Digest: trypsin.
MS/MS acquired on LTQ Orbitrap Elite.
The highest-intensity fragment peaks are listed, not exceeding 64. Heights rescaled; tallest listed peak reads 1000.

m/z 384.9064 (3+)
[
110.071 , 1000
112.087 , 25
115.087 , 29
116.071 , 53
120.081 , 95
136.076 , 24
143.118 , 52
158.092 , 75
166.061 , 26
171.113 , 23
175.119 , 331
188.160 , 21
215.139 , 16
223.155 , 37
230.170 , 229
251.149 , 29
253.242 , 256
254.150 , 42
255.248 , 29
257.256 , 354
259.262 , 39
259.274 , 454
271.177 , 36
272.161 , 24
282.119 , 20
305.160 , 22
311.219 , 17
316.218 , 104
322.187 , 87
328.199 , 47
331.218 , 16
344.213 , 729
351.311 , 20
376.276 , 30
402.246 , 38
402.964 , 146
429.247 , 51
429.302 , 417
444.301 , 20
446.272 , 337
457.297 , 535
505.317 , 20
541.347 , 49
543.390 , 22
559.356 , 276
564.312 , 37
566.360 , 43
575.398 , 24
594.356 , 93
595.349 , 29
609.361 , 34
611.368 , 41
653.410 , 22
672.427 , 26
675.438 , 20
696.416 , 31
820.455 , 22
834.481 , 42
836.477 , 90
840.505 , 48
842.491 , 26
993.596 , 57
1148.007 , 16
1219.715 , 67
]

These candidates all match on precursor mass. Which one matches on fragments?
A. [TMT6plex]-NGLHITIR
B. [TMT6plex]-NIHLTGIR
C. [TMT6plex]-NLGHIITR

[TMT6plex]-NIHLTGIR, option B.

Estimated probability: 95%
Assigned peaks: 175.12 y1 +R, 446.27 y4 +TGI, 559.36 y5 +L, 696.42 y6 +H, 344.21 b1 +[TMT6plex]-N, 457.30 b2 +I, 594.36 b3 +H, 158.09 y1-NH3, 271.18 y2-NH3, 328.20 y3-NH3, 429.25 y4-NH3, 541.35 y5-H2O, 316.22 a1, 429.30 a2, 566.36 a3, 143.12 int(GI-CO), 171.11 int(GI), 215.14 int(LT), 223.16 int(IH-CO), 251.15 int(IH), 254.15 int(LTG-H2O), 272.16 int(LTG), 110.07 imm. H, 112.09 imm. R-NH3, 230.17 cleaved tag